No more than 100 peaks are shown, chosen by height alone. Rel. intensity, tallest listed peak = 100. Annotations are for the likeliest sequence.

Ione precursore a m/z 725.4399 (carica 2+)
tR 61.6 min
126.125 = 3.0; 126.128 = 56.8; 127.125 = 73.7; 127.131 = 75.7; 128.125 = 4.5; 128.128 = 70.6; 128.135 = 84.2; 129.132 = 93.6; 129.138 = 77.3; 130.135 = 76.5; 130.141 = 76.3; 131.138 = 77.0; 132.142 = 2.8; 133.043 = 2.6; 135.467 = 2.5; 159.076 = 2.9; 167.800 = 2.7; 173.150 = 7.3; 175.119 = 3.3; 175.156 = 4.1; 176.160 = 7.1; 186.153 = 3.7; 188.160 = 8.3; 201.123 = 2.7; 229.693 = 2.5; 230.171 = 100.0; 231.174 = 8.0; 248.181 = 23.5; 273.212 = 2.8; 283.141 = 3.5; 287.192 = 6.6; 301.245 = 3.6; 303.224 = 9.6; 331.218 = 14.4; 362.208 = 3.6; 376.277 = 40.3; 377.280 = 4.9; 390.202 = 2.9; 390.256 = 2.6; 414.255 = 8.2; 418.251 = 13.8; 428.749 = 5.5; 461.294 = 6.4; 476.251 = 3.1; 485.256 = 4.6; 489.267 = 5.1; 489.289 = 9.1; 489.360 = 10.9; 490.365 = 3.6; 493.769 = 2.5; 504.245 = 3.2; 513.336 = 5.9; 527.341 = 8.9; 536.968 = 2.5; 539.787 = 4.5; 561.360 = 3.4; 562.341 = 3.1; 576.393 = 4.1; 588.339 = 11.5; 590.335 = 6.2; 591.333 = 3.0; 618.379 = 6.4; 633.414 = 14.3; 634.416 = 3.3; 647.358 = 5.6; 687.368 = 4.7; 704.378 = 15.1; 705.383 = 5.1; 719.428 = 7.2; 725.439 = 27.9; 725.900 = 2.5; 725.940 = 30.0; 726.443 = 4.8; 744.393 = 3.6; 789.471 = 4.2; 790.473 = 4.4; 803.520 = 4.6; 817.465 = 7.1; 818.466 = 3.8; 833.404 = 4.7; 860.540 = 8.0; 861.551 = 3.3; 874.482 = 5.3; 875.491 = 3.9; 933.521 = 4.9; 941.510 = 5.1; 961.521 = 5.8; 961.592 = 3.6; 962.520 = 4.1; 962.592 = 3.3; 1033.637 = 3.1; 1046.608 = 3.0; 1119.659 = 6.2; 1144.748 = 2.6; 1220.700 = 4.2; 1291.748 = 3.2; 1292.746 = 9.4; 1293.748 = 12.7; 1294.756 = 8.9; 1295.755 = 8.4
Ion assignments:
y1: 376.277
y2: 489.360
y3: 576.393
y4: 633.414
y6: 803.520
y7: 860.540
y8: 961.592
y10: 1119.659
b1: 331.218
b2: 418.251
b3: 489.289
b4: 590.335
b5: 647.358
b6: 704.378
b7: 817.465
b8: 874.482
b9: 961.521
a1: 303.224
a2: 390.256
a3: 461.294
a4: 562.341
a7: 789.471
a9: 933.521
precursor^2+: 725.439
cleaved tag: 230.171
reporter: 126.125
reporter: 126.128
reporter: 127.125
reporter: 127.131
reporter: 128.125
reporter: 128.128
reporter: 128.135
reporter: 129.132
reporter: 129.138
reporter: 130.135
reporter: 130.141
reporter: 131.138
reporter 13C: 132.142
cleaved tag 13C: 231.174
y1 13C: 377.280
y2 13C: 490.365
b4 13C: 591.333
y4 13C: 634.416
b6 13C: 705.383
precursor^2+ 13C: 725.940
precursor^2+ 13C2: 726.443
b7 13C: 818.466
y7 13C: 861.551
b8 13C: 875.491
b9 13C: 962.520
y8 13C: 962.592
Sequence: (tmt)-TSATGGLGSIK(tmt) (0.99)
Molecular formula: C57[13C]8H114N14[15N]2O20
Calculated mass: 1448.8604 Da
Bond coverage: 10 of 10
Protein match: Neurofibromin (Nf1, Q04690)
Position in protein: 2019-2029
Taxon: Mus musculus
Order not shown by the fragments: none

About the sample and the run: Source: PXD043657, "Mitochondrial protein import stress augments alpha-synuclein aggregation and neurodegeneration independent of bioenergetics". The sample was obtained from Mus musculus. Conditions of this sample: material: spinal cord, Triton X-100 insoluble fraction; extract: 0.5% Triton X-100 insoluble fraction. The proteins had been digested by trypsin. Acquisition was done on Orbitrap Fusion Lumos.